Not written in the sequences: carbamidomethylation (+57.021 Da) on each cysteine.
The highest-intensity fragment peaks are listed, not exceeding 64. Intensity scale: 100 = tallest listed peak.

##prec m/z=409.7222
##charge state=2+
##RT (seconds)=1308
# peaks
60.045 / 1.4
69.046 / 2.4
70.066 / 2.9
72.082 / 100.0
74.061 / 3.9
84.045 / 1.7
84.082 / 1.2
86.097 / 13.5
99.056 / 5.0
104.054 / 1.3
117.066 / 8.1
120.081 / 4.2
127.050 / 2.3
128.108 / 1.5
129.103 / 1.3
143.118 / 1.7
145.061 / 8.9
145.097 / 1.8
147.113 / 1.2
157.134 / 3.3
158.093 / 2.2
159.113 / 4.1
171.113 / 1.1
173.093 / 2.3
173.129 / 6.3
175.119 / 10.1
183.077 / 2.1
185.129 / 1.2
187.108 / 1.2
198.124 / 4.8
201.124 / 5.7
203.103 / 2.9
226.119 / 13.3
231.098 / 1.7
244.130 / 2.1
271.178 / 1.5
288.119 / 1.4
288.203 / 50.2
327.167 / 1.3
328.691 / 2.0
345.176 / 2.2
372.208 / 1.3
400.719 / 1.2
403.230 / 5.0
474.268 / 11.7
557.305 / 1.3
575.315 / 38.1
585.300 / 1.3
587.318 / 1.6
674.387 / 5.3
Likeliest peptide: GSVTADLR
Probability: 0.99
Other candidates: nothing close
Modified residues: none
Formula: C33H59N11O13
Calculated mass: 817.4294 Da
Precursor mass error: +0.6 ppm
Intensity explained: 87%
Bond coverage: 6 of 7
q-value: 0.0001
Protein match: TonB-dependent receptor (Pden_1368, A1B1S5)
Organism: Paracoccus denitrificans
Precursor neutral mass: 817.430 Da
Annotation: 60.045 [Imm-S]; 72.082 [Imm-V]; 74.061 [Imm-T]; 86.097 [Imm-L/I]; 117.066 [a2]; 127.050 [b2-H2O]; 145.061 [b2]; 145.097 [internal TA-CO]; 158.093 [y1-NH3]; 159.113 [internal SV-CO]; 173.093 [internal TA]; 173.129 [internal VT-CO]; 175.119 [y1]; 187.108 [internal SV]; 201.124 [internal VT]; 226.119 [b3-H2O]; 244.130 [b3]; 271.178 [y2-NH3]; 288.119 [internal TAD]; 288.203 [y2]; 327.167 [b4-H2O]; 328.691 [y6-H2O^2+]; 345.176 [b4]; 372.208 [y7-H2O^2+]; 400.719 [prec-H2O^2+]; 403.230 [y3]; 474.268 [y4]; 557.305 [y5-H2O]; 575.315 [y5]; 674.387 [y6]

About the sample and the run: The sample was prepared from Paracoccus denitrificans PD1222. Sample details: strain: PD1222; material: cells; time: mid-exponential phase; extract: SDS lysate, tryptic peptides (SP3). The enzyme used for digestion was trypsin. Measured on Q Exactive.